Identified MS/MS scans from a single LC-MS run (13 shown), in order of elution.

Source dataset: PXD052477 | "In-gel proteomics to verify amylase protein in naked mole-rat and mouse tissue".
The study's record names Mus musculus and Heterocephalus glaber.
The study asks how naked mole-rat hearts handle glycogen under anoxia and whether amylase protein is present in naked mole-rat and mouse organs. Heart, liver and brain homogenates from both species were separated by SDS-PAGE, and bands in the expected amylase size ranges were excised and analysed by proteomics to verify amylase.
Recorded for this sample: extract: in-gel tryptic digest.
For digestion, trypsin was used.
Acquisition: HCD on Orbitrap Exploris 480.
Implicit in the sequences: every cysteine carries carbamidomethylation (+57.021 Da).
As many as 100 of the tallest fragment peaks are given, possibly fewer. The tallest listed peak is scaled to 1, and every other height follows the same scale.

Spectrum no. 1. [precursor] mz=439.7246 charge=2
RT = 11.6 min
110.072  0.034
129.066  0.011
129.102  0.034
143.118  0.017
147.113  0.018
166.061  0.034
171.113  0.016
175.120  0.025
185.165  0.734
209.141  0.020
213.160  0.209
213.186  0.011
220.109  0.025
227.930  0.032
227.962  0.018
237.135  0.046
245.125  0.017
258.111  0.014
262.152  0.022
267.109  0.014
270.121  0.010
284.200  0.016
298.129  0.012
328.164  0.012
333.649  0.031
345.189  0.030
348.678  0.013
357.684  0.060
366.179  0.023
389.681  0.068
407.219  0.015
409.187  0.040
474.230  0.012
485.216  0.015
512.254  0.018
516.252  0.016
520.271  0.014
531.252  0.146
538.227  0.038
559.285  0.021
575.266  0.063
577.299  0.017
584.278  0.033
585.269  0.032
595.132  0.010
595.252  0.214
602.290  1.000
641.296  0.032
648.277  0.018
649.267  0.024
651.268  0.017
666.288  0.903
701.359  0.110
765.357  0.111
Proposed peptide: LVAGEM(ox)SR (almost certain)
Theoretical neutral mass: 877.4328 Da
Precursor mass error: +2.2 ppm
Bond coverage: 7 of 7
What each peak is: y1 = 175.120, y2 = 262.152, y3 = 409.187, y4 = 538.227, y5 = 595.252, y5++ = 298.129, y6 = 666.288, y6++ = 333.649, y7 = 765.357, b2 = 213.160, b3 = 284.200, y2-NH3 = 245.125, y3-CH4SO = 345.189, y4-CH4SO = 474.230, y5-CH4SO = 531.252, y6-CH4SO = 602.290, y6-H2O = 648.277, y6-NH3 = 649.267, y7-CH4SO = 701.359, a2 = 185.165, internal-AG = 129.066, internal-VA-CO = 143.118, internal-VA = 171.113

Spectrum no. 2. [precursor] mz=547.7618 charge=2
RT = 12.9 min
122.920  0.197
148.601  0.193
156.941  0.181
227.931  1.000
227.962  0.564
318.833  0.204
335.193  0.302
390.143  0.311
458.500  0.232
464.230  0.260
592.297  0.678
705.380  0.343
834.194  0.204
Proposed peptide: M(ox)NQLGAETSK (highly likely)
Theoretical neutral mass: 1093.5074 Da
Precursor mass error: +1.5 ppm
Bond coverage: 4 of 9
What each peak is: y3 = 335.193, y4 = 464.230, y6 = 592.297, y7 = 705.380, b3 = 390.143

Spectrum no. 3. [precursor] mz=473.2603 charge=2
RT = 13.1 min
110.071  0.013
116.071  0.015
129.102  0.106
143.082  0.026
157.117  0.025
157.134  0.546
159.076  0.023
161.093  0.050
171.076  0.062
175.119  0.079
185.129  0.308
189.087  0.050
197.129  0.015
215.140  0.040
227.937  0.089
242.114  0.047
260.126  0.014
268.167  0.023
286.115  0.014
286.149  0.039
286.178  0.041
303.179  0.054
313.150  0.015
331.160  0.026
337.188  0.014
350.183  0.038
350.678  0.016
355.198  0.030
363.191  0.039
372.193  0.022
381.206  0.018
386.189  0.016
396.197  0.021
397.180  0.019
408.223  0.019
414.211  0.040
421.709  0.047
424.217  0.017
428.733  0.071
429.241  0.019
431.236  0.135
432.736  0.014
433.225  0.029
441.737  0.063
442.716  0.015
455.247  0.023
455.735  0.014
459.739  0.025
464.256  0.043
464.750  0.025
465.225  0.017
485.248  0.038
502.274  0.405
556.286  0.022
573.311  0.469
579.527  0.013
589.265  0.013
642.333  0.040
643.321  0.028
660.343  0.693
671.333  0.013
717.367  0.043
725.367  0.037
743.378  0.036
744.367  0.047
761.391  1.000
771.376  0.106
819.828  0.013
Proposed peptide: ALTSAAQQR (almost certain)
Theoretical neutral mass: 944.5039 Da
Precursor mass error: +2.2 ppm
Bond coverage: 7 of 8
What each peak is: y1 = 175.119, y2 = 303.179, y3 = 431.236, y4 = 502.274, y5 = 573.311, y6 = 660.343, y7 = 761.391, b2 = 185.129, b3 = 286.178, y2-NH3 = 286.149, y3-NH3 = 414.211, y4-NH3 = 485.248, y5-NH3 = 556.286, y6-H2O = 642.333, y6-NH3 = 643.321, y7-H2O = 743.378, y7-NH3 = 744.367, y7-H2O++ = 372.193, y8-H2O++ = 428.733, b3-H2O = 268.167, b4-H2O = 355.198, a2 = 157.134, precursor-H2O++ = 464.256, precursor-NH3++ = 464.750, internal-AA = 143.082, internal-SA = 159.076, internal-TS-CO = 161.093, internal-TS-H2O = 171.076, internal-TS = 189.087, internal-LT-H2O = 197.129, internal-LT = 215.140, internal-TSA-H2O = 242.114, internal-TSA = 260.126, internal-TSAA = 331.160

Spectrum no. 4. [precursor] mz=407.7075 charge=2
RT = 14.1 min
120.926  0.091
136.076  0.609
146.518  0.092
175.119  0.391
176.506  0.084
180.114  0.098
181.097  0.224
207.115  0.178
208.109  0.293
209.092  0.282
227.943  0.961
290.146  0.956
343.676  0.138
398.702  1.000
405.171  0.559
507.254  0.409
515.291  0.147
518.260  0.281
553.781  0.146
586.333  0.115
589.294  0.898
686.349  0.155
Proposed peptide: QPALDDR (almost certain)
Theoretical neutral mass: 813.3981 Da
Precursor mass error: +2.9 ppm
Bond coverage: 6 of 6
What each peak is: y1 = 175.119, y2 = 290.146, y3 = 405.171, y4 = 518.260, y5 = 589.294, y6 = 686.349, y6++ = 343.676, b2-H2O = 208.109, b2-NH3 = 209.092, b5-H2O = 507.254, precursor-H2O++ = 398.702

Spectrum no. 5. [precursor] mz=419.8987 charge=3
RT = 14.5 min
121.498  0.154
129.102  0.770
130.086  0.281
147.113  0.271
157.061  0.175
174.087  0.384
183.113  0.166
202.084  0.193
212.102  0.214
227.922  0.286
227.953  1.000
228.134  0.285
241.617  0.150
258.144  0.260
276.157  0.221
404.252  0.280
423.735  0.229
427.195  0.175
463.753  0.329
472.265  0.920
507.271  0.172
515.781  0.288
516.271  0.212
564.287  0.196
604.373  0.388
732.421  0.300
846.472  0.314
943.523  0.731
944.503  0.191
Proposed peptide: INSPNQSIKEK (almost certain)
Theoretical neutral mass: 1256.6725 Da
Precursor mass error: +1.4 ppm
Bond coverage: 8 of 10
What each peak is: y1 = 147.113, y2 = 276.157, y3 = 404.252, y5 = 604.373, y6 = 732.421, y7 = 846.472, y7++ = 423.735, y8 = 943.523, y8++ = 472.265, y9++ = 515.781, b2 = 228.134, y1-H2O = 129.102, y1-NH3 = 130.086, y2-H2O = 258.144, y8-NH3++ = 463.753, y9-NH3++ = 507.271, y10-NH3++ = 564.287, internal-NS-CO = 174.087, internal-NS = 202.084, internal-PN = 212.102, internal-SPNQ = 427.195

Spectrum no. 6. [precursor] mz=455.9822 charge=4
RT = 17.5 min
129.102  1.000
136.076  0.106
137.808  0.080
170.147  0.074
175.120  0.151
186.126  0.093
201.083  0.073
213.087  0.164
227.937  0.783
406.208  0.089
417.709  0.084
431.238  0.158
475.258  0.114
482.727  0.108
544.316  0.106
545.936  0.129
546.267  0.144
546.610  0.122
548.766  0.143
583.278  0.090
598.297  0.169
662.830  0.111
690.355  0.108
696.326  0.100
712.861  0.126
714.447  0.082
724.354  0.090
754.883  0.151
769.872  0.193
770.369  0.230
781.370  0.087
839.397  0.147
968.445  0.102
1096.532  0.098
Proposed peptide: GKPDVEVKEDEEYKR (almost certain)
Theoretical neutral mass: 1819.8952 Da
Precursor mass error: +2.5 ppm
Bond coverage: 9 of 14
What each peak is: y1 = 175.120, y5 = 724.354, y6 = 839.397, y7 = 968.445, y8 = 1096.532, y8++ = 548.766, y9++ = 598.297, y10++ = 662.830, y12++ = 769.872, y13+++ = 545.936, b2 = 186.126, imm. Y = 136.076, y13+++ 13C = 546.267, y12++ 13C = 770.369

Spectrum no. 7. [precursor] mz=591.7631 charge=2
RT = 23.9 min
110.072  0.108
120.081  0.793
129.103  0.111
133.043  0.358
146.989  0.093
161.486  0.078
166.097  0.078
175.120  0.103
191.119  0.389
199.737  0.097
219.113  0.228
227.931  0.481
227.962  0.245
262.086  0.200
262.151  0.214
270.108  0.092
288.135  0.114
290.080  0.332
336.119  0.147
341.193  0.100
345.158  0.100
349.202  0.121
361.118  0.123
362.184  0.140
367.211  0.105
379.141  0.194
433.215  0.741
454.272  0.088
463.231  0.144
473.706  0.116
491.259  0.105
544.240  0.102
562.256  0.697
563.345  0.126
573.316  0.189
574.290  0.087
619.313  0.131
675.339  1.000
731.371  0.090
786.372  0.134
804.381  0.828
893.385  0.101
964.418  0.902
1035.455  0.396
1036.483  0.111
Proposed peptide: FACELEGNSR (almost certain)
Theoretical neutral mass: 1181.5135 Da
Precursor mass error: -1.6 ppm
Bond coverage: 8 of 9
What each peak is: y1 = 175.120, y2 = 262.151, y4 = 433.215, y5 = 562.256, y6 = 675.339, y7 = 804.381, y8 = 964.418, y9 = 1035.455, b2 = 219.113, b3 = 379.141, y5-H2O = 544.240, y7-H2O = 786.372, y8-H2O++ = 473.706, a2 = 191.119, internal-CE-CO = 262.086, internal-CE = 290.080, internal-ACE = 361.118, imm. F = 120.081, imm. C(cam) = 133.043

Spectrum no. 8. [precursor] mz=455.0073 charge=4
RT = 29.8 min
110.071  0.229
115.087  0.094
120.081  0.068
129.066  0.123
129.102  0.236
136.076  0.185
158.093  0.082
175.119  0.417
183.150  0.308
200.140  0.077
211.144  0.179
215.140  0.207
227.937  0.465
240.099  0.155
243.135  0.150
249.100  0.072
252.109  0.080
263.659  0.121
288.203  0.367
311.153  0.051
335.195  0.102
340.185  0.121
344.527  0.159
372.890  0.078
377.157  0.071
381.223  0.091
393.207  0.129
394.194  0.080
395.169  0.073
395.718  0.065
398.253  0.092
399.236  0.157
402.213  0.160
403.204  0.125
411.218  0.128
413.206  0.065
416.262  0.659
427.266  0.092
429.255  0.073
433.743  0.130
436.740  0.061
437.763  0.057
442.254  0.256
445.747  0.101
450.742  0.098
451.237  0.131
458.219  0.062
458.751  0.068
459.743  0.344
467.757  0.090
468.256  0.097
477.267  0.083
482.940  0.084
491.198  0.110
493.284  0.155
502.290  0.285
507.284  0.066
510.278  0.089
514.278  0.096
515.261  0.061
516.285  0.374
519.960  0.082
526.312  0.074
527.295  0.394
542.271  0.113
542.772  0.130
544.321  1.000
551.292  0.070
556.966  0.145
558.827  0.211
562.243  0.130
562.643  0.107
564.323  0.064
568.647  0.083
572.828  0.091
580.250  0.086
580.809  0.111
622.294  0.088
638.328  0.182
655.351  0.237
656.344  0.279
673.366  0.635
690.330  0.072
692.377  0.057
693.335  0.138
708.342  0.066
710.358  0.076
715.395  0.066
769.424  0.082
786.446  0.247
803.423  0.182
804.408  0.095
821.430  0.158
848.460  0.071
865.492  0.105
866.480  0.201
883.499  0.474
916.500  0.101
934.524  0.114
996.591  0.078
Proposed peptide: IEQHNAKLPLEQQIR (almost certain)
Theoretical neutral mass: 1815.9955 Da
Precursor mass error: +2.5 ppm
Bond coverage: 13 of 14
What each peak is: y1 = 175.119, y2 = 288.203, y3 = 416.262, y4 = 544.321, y5 = 673.366, y6 = 786.446, y7 = 883.499, y7++ = 442.254, y8 = 996.591, y10+++ = 399.236, y12+++ = 482.940, y14+++ = 568.647, b2 = 243.135, b5 = 622.294, b6 = 693.335, b7 = 821.430, b7++ = 411.218, b8 = 934.524, b8++ = 467.757, b9++ = 516.285, b9+++ = 344.527, b10++ = 572.828, y1-NH3 = 158.093, y3-H2O = 398.253, y4-H2O = 526.312, y4-NH3 = 527.295, y5-H2O = 655.351, y5-NH3 = 656.344, y6-NH3 = 769.424, y7-H2O = 865.492, y7-NH3 = 866.480, y7-NH3++ = 433.743, y12-NH3++ = 715.395, b7-H2O = 803.423, b7-NH3 = 804.408, b7-H2O++ = 402.213, b8-H2O = 916.500, b8-H2O++ = 458.751, b9-H2O++ = 507.284, b10-NH3++ = 564.323, b12-H2O++ = 692.377, a2 = 215.140, precursor-NH3++++ = 450.742, internal-LP-CO = 183.150, internal-AK = 200.140, internal-LP = 211.144, internal-HN = 252.109, internal-PLE = 340.185, internal-EQH-H2O = 377.157, internal-EQH = 395.169, internal-NAKL = 427.266, imm. H = 110.071, b8++ 13C = 468.256

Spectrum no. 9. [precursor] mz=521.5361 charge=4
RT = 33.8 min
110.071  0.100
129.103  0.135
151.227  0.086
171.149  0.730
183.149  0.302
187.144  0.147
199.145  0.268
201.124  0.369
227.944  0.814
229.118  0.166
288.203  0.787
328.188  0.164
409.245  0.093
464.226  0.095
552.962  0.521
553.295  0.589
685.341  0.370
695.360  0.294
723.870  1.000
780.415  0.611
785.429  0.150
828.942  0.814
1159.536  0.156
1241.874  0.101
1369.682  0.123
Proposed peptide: VVEVPLGPPRHQAHYDLR (highly likely)
Theoretical neutral mass: 2082.1123 Da
Precursor mass error: +1.4 ppm
Bond coverage: 7 of 17
What each peak is: y2 = 288.203, y11++ = 695.360, y12++ = 723.870, y13++ = 780.415, y14++ = 828.942, y14+++ = 552.962, b2 = 199.145, b3 = 328.188, y5-H2O = 685.341, b4-H2O = 409.245, a2 = 171.149, internal-VE-CO = 201.124, internal-VE = 229.118, imm. H = 110.071, y14+++ 13C = 553.295

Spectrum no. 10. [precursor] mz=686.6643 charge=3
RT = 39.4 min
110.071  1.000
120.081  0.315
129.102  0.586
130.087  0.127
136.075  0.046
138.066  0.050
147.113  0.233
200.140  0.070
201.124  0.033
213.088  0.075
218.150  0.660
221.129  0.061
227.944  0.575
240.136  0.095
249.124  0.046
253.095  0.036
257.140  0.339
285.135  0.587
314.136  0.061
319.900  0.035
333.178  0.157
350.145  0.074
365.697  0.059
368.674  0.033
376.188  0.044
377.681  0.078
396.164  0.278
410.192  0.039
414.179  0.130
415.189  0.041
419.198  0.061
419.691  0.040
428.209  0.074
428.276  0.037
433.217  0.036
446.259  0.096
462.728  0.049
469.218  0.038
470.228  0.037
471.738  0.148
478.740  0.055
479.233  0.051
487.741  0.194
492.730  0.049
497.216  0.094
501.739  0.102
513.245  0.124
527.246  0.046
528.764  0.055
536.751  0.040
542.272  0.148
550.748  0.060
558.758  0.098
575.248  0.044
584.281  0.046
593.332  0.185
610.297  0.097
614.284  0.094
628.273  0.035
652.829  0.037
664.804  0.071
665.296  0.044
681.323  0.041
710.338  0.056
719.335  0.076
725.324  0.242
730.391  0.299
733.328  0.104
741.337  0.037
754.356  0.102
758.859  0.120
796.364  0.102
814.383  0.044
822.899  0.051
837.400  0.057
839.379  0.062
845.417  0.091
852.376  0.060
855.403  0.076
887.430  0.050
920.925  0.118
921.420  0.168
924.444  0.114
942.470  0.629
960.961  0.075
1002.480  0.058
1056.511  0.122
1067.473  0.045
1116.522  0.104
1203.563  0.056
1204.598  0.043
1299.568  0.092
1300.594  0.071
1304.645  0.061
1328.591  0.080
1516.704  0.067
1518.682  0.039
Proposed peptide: HFEKPDTFNPDHFLDAK (almost certain)
Theoretical neutral mass: 2056.9643 Da
Precursor mass error: +3.3 ppm
Bond coverage: 16 of 16
What each peak is: y1 = 147.113, y2 = 218.150, y3 = 333.178, y4 = 446.259, y5 = 593.332, y6 = 730.391, y6++ = 365.697, y7 = 845.417, y8 = 942.470, y8++ = 471.738, y9 = 1056.511, y9++ = 528.764, y10 = 1203.563, y11 = 1304.645, y11++ = 652.829, y12++ = 710.338, y13 = 1516.704, y13++ = 758.859, y14++ = 822.899, y15++ = 887.430, y16++ = 960.961, b2 = 285.135, b3 = 414.179, b4 = 542.272, b6 = 754.356, b6++ = 377.681, b7 = 855.403, b7++ = 428.209, b8 = 1002.480, b8++ = 501.739, b9 = 1116.522, b9++ = 558.758, b11 = 1328.591, b11++ = 664.804, b12++ = 733.328, b15++ = 920.925, y1-H2O = 129.102, y1-NH3 = 130.087, y2-H2O = 200.140, y2-NH3 = 201.124, y8-H2O++ = 462.728, y14-NH3++ = 814.383, b3-H2O = 396.164, b6-H2O++ = 368.674, b7-H2O = 837.400, b7-H2O++ = 419.198, b7-NH3++ = 419.691, b8-H2O++ = 492.730, a2 = 257.140, a11 = 1300.594, internal-PD = 213.088, internal-TF-CO = 221.129, internal-TF = 249.124, internal-DH = 253.095, internal-PDT = 314.136, internal-PDH = 350.145, internal-FLD = 376.188, internal-EKPD = 470.228, internal-PDHF = 497.216, internal-DHFL = 513.245, internal-PDTFN = 575.248, internal-PDHFL = 610.297, internal-PDHFLD = 725.324, imm. H = 110.071, imm. F = 120.081, b15++ 13C = 921.420

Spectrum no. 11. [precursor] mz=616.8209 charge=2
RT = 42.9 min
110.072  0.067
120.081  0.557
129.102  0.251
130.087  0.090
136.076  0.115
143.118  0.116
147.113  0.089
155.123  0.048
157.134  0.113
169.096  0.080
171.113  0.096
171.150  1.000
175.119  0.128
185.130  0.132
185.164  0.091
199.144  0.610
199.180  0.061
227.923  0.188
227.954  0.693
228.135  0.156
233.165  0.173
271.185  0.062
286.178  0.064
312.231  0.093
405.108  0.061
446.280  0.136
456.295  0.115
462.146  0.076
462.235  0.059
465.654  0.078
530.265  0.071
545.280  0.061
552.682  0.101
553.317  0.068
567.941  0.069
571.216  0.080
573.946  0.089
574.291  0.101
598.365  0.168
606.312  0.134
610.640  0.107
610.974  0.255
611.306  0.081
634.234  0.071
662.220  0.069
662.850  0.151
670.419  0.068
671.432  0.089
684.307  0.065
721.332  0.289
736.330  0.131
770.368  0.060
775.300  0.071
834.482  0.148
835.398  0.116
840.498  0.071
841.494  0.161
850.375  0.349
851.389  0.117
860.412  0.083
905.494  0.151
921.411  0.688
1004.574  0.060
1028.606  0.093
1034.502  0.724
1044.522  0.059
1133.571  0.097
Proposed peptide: VVLAEDCWLK (almost certain)
Theoretical neutral mass: 1231.6271 Da
Precursor mass error: +0.1 ppm
Bond coverage: 8 of 9
What each peak is: y1 = 147.113, y3 = 446.280, y4 = 606.312, y5 = 721.332, y6 = 850.375, y7 = 921.411, y8 = 1034.502, y9 = 1133.571, b2 = 199.144, b3 = 312.231, y1-H2O = 129.102, y1-NH3 = 130.087, a2 = 171.150, internal-EDC = 405.108, internal-DCW = 462.146

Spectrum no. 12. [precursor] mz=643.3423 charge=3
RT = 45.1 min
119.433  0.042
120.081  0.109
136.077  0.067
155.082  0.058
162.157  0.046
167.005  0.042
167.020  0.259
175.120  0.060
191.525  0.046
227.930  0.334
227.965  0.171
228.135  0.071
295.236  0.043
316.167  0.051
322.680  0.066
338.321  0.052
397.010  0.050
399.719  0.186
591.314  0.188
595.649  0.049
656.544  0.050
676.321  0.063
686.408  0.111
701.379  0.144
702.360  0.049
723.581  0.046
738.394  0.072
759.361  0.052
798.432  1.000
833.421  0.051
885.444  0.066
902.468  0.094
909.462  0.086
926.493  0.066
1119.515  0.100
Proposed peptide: QLFESAVGAVQPGPMLQR (highly likely)
Theoretical neutral mass: 1926.9986 Da
Precursor mass error: +3.4 ppm
Bond coverage: 5 of 17
What each peak is: y1 = 175.120, y5++ = 322.680, y6 = 701.379, y7 = 798.432, y7++ = 399.719, y8 = 926.493, y8-NH3 = 909.462, b9-H2O = 885.444, internal-PG = 155.082, internal-VQ = 228.135, imm. F = 120.081

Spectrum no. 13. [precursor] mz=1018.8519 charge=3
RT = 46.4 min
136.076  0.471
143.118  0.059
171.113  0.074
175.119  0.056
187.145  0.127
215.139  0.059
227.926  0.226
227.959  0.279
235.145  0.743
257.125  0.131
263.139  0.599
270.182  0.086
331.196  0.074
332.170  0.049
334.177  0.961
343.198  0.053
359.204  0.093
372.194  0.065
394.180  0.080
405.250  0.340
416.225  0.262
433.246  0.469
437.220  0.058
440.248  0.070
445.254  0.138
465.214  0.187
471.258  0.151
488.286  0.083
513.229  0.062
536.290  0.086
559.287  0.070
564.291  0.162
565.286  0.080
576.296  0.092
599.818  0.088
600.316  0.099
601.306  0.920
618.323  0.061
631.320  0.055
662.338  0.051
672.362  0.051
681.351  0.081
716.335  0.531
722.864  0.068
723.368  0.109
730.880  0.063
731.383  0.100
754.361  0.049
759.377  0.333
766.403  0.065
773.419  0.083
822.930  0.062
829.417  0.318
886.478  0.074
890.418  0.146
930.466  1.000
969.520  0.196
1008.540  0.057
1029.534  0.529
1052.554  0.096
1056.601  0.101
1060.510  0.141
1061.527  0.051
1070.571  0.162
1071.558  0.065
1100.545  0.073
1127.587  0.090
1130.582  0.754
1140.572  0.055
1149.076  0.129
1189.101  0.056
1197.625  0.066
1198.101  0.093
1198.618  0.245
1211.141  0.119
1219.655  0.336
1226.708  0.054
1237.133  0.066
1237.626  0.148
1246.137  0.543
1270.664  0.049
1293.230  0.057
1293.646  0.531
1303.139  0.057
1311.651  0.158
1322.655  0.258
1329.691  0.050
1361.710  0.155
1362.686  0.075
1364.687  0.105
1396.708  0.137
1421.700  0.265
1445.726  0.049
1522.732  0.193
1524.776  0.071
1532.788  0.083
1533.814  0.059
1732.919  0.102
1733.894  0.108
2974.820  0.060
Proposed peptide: YVAVMPPHIGEQPLTGAYTVTLDGQGPSR (almost certain)
Theoretical neutral mass: 3053.5281 Da
Precursor mass error: +1.9 ppm
Bond coverage: 20 of 28
What each peak is: y1 = 175.119, y3 = 359.204, y4 = 416.225, y6 = 601.306, y7 = 716.335, y8 = 829.417, y9 = 930.466, y10 = 1029.534, y11 = 1130.582, y12 = 1293.646, y13 = 1364.687, y14 = 1421.700, y22++ = 1149.076, y24++ = 1246.137, y25++ = 1311.651, y27++ = 1396.708, b2 = 263.139, b3 = 334.177, b4 = 433.246, b5 = 564.291, b9 = 1008.540, b12 = 1322.655, b14 = 1532.788, y21-H2O++ = 1071.558, y22-NH3++ = 1140.572, y23-NH3++ = 1189.101, y24-H2O++ = 1237.133, y24-NH3++ = 1237.626, y25-NH3++ = 1303.139, a2 = 235.145, a4 = 405.250, a5 = 536.290, internal-VA-CO = 143.118, internal-VA = 171.113, internal-LT-CO = 187.145, internal-LT = 215.139, internal-VAV = 270.182, internal-PPH = 332.170, internal-LTGA = 343.198, internal-QPLT = 440.248, internal-PPHI = 445.254, internal-PPHIGE = 631.320, imm. Y = 136.076